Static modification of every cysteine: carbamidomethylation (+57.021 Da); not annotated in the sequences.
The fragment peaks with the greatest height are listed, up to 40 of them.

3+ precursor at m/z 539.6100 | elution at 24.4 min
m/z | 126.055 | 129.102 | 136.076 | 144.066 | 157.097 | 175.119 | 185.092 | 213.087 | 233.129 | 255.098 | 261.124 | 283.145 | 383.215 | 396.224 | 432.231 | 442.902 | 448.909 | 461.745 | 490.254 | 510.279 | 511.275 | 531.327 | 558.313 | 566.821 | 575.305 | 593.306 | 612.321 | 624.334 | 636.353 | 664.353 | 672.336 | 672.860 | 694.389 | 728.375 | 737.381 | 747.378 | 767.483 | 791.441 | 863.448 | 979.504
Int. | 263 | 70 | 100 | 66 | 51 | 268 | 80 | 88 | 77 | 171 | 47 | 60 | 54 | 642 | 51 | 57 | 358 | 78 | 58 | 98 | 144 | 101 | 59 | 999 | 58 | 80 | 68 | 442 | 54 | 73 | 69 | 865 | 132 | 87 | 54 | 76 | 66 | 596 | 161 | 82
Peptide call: [Acetyl]-TEPDLRPGPTGAAHR, confident
Mods: acetylation on the N-terminus
Chemical formula: C68H109N23O23
Calculated monoisotopic mass: 1615.8067 Da
Precursor mass error: +0.9 ppm
Intensity explained: 60%
Bond coverage: 10 of 14
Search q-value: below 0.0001
Protein: tRNA (adenine(58)-N(1))-methyltransferase TrmI (FRAAL2867, Q0RLU3)
Protein positions: 2-16
Stretches of unproven order: P7-P9, G11-A12, A13-H14
Peak labels:
ion	m/z
y1	175.12
y3	383.22
y5	511.28
y6	612.32
y9	863.45
y9++	432.23
y10++	510.28
y11++	566.82
y12++	624.33
y13++	672.86
y13+++	448.91
y14++	737.38
b1	144.07
y11-NH3++	558.31
y13-NH3++	664.35
y14-H2O++	728.38
b2-H2O	255.10
PD-CO internal	185.09
PD internal	213.09

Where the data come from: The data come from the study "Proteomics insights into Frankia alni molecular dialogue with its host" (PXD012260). Species of origin: Frankia alni ACN14a. Recorded for this sample: strain: ACN14a. The enzyme used for digestion was trypsin. The mass spectrometer used for acquisition was Q Exactive.